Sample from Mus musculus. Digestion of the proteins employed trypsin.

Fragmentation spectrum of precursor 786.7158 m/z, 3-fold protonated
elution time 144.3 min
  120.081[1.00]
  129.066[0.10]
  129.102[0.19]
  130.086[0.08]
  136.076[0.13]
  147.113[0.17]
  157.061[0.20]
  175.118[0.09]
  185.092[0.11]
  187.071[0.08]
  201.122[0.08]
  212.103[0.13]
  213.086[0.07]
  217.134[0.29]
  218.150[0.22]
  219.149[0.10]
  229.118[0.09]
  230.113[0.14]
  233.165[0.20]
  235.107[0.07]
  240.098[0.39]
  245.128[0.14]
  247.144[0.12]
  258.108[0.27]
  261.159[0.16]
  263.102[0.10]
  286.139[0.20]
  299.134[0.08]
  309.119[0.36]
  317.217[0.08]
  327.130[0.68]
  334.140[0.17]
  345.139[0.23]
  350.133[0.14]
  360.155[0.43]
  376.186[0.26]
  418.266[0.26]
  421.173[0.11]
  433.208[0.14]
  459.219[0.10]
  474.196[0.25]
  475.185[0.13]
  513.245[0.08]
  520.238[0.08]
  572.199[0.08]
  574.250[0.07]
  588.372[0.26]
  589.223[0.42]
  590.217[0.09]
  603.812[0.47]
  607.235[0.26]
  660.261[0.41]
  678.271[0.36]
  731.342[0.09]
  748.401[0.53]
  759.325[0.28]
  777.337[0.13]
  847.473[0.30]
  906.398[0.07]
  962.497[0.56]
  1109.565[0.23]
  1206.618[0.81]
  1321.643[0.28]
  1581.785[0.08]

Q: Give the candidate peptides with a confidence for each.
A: [+27.9949]-QTSFDAVFLDPFDVC[+57.0215]GLTVAK (very likely)

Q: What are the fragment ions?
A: [(120.081, "Imm-F"), (1206.618, "y11"), (327.130, "b3-H2O"), (962.497, "y9"), (748.401, "y7"), (603.812, "y11²⁺"), (360.155, "int(DPF)"), (589.223, "b5-H2O"), (660.261, "b6-H2O"), (240.098, "b2-H2O"), (678.271, "b6"), (847.473, "y8"), (217.134, "int(PF-CO)"), (1321.643, "y12"), (759.325, "b7-H2O"), (258.108, "b2"), (607.235, "b5"), (376.186, "int(FLD)"), (588.372, "y6"), (418.266, "y4"), (474.196, "b4-H2O"), (1109.565, "y10"), (345.139, "b3"), (218.150, "y2"), (233.165, "int(FL-CO)"), (286.139, "int(DAV)"), (157.061, "b1"), (129.102, "y1-H2O"), (147.113, "y1"), (334.140, "int(FDA)"), (261.159, "int(FL)"), (433.208, "int(FDAV)"), (350.133, "int(SFD)"), (245.128, "int(PF)"), (230.113, "a2"), (475.185, "b4-NH3"), (777.337, "b7"), (247.144, "int(VF)"), (421.173, "int(SFDA)"), (185.092, "int(DP-CO)"), (219.149, "int(VF-CO)"), (263.102, "int(FD)"), (129.066, "a1"), (229.118, "int(LD)"), (1581.785, "y14"), (130.086, "y1-NH3"), (187.071, "int(DA)"), (317.217, "y3"), (201.122, "y2-NH3"), (213.086, "int(DP)"), (906.398, "b8-H2O"), (235.107, "int(SF)")]